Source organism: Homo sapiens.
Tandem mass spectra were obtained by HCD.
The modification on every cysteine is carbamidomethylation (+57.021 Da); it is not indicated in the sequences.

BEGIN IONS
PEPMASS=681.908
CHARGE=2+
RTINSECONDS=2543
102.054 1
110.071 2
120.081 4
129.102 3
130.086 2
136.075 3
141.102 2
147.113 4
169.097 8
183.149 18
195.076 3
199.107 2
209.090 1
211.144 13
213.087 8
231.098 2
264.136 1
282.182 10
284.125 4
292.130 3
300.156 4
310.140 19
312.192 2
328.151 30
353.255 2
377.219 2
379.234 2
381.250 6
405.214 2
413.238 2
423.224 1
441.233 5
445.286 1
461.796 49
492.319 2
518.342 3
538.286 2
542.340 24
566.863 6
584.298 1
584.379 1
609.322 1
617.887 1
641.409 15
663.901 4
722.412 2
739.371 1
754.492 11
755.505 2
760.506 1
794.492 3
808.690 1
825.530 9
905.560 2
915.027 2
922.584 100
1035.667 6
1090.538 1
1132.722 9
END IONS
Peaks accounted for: 147.11 [y1 +K]; 445.29 [y4 +AAR]; 542.34 [y5 +P]; 641.41 [y6 +V]; 754.49 [y7 +I]; 825.53 [y8 +A]; 922.58 [y9 +P]; 461.80 [y9 2+]; 1035.67 [y10 +L]; 518.34 [y10 2+]; 1132.72 [y11 +P]; 566.86 [y11 2+]; 231.10 [b2 +[Acetyl]-ST]; 328.15 [b3 +P]; 441.23 [b4 +L]; 538.29 [b5 +P]; 609.32 [b6 +A]; 722.41 [b7 +I]; 129.10 [y1-H2O]; 130.09 [y1-NH3]; 905.56 [y9-NH3]; 213.09 [b2-H2O]; 310.14 [b3-H2O]; 423.22 [b4-H2O]; 102.05 [a1]; 300.16 [a3]; 413.24 [a4]; 141.10 [int(PA-CO)]; 169.10 [int(PA)]; 183.15 [int(PL-CO)]; 199.11 [int(TP)]; 211.14 [int(PL)]; 282.18 [int(LPA)]; 312.19 [int(TPL)]; 379.23 [int(PLPA)]; 381.25 [int(PAIV)]; 492.32 [int(PLPAI)]
Candidate: [Acetyl]-STPLPAIVPAARK
Assignment confidence: high, 99%
Modifications: acetylation on the N-terminus
Cleavages seen: 9 of 12
Protein match: Acyl-protein thioesterase 1 (LYPLA1, O75608)
Position in protein: 7-19
Taxon: Homo sapiens
Neutral mass: 1361.801 Da
Residues whose order the peaks leave open: S1-T2, A10-R12